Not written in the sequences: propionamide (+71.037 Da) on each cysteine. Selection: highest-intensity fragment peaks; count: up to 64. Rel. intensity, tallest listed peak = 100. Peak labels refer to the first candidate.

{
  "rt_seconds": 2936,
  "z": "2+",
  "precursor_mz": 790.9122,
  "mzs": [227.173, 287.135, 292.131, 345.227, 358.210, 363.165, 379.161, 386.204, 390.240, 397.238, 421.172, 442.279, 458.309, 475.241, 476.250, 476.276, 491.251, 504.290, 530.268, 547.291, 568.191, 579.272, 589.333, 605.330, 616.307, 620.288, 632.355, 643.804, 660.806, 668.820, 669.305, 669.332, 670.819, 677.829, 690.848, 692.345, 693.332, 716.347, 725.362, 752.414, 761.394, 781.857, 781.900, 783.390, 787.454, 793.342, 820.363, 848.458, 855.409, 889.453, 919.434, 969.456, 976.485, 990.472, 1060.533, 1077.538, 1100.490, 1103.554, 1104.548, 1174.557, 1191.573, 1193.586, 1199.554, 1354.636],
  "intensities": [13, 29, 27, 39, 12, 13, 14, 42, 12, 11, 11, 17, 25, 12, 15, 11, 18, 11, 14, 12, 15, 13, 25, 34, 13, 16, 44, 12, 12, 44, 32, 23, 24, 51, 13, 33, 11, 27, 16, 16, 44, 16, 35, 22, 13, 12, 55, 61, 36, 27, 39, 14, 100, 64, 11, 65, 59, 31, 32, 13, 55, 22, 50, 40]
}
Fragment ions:
345.227 y3
458.309 y4
632.355 y5
761.394 y6
889.453 y7
976.485 y8
1077.538 y9
1191.573 y10
1354.636 y11
677.829 y11^2
227.173 b2
390.240 b3
504.290 b4
605.330 b5
530.268 y9-H2O^2
1174.557 y10-NH3
668.820 y11-H2O^2
669.305 y11-NH3^2
725.362 y12-H2O^2
781.900 p-H2O^2
379.161 internal YNT
Potential peptides:
#1 ILYNTSQECLAVR, probability 99%
Modified residues: only the fixed ones
Molecular formula: C68H113N19O22S
Theoretical neutral mass: 1579.8028 Da
Error: +4.4 ppm
From protein: Cytosolic carboxypeptidase 1 (AGTPBP1, Q9UPW5)
Residues: 297-309
Residues the ladder does not order: A11-R13
Probable co-eluting peptide: IAYQLAVEAESEQK/2 at m/z 789.91, with b4 476.250, b5 589.333, y5 620.288, y7 820.363, y8 919.434, y9 990.472, y10 1103.554

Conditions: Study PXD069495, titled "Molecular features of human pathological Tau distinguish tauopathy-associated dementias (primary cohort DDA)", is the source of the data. The sample was prepared from Homo sapiens. Sample conditions: material: cerebral cortex; clinical group: chronic traumatic encephalopathy; extract: sarkosyl-insoluble fraction. Digested with trypsin. Acquisition was done on timsTOF Pro.